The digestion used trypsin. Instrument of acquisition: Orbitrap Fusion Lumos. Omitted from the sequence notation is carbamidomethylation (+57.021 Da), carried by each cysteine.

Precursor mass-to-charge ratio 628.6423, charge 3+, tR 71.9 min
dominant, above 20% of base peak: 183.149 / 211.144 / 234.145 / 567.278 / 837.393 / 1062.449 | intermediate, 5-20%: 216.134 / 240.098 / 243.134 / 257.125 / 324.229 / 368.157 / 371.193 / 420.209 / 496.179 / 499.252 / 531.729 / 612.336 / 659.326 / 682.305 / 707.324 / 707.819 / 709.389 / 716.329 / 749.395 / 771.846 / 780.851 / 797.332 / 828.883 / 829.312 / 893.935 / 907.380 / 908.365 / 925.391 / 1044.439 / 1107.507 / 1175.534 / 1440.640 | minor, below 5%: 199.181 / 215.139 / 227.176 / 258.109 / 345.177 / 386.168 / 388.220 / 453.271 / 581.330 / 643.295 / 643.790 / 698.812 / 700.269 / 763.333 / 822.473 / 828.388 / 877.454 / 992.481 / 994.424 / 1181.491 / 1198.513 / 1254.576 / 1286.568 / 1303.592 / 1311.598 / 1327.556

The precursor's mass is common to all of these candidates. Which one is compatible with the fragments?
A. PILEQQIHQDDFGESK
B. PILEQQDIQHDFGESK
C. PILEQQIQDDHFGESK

It's A: PILEQQIHQDDFGESK. In terms of matched b and y ions, the counts are 21 for A, 16 for B and 18 for C.

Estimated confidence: 0.99
Identified fragments: 183.15 is a(2) | 837.39 is y(14)++ | 1062.45 is y(9) | 234.15 is y(2) | 211.14 is b(2) | 567.28 is y(5) | 925.39 is y(8) | 893.94 is y(15)++ | 780.85 is y(13)++ | 797.33 is y(7) | 1175.53 is y(10) | 707.82 is y(12)-NH3++ | 499.25 is LEQQ internal | 682.31 is y(6) | 531.73 is y(9)++ | 908.37 is y(8)-NH3 | 771.85 is y(13)-H2O++ | 420.21 is y(4) | 707.32 is y(12)-H2O++ | 828.88 is y(14)-NH3++ | 257.13 is QQ internal | 716.33 is y(12)++ | 324.23 is b(3) | 371.19 is LEQ internal | 240.10 is EQ-H2O internal | 216.13 is y(2)-H2O | 368.16 is EQQ-H2O internal | 243.13 is LE internal | 496.18 is HQDD internal | 709.39 is b(6) | 1044.44 is y(9)-H2O | 907.38 is y(8)-H2O | 659.33 is b(11)++ | 453.27 is b(4) | 215.14 is LE-CO internal | 386.17 is EQQ internal | 199.18 is IL-CO internal | 1303.59 is y(11) | 828.39 is y(14)-H2O++ | 1286.57 is y(11)-NH3 | 643.79 is y(11)-NH3++ | 258.11 is EQ internal | 345.18 is y(3)-H2O | 227.18 is IL internal | 822.47 is b(7) | 581.33 is b(5) | 643.30 is y(11)-H2O++